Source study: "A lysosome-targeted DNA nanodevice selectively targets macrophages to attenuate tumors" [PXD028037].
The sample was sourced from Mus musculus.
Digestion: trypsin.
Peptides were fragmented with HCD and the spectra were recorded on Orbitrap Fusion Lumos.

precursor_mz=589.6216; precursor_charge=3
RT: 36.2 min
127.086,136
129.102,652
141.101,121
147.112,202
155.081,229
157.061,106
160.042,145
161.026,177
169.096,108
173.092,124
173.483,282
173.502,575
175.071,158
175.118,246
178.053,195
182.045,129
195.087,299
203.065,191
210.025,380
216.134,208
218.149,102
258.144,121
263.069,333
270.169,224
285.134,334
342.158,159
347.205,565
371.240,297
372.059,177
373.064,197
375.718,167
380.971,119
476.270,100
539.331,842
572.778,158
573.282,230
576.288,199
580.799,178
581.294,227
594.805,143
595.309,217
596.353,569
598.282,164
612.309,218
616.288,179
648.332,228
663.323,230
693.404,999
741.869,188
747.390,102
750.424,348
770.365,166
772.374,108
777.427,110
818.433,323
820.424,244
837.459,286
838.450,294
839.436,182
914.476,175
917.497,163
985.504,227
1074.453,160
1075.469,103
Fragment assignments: y7 693.404, y5 539.331, y6 596.353, y7^2 347.205, y8 750.424, y3 371.240, y9 837.459, y1 175.118, y9-NH3 820.424, y5^2 270.169, y12^2 576.288, b2 203.065, b6 616.288, y8^2 375.718, b8 770.365, b6-H2O 598.282, b11 1074.453, a2 175.071
Likeliest peptide: SDSKPTPGC(+57.02)SGPGPAPVR [confident]
Modified residues: carbamidomethylation on C9 | Monoisotopic mass: 1765.8417 Da | Cleavages seen: 10 of 17 | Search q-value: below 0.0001 | Protein match: tRNA-splicing endonuclease subunit SEN15 (Tsen15, G3X8S8) | Measured neutral mass: 1765.843 Da | Residues whose order the peaks leave open: S1-D2, S3-T6, P7-G8, P14-A15, P16-V17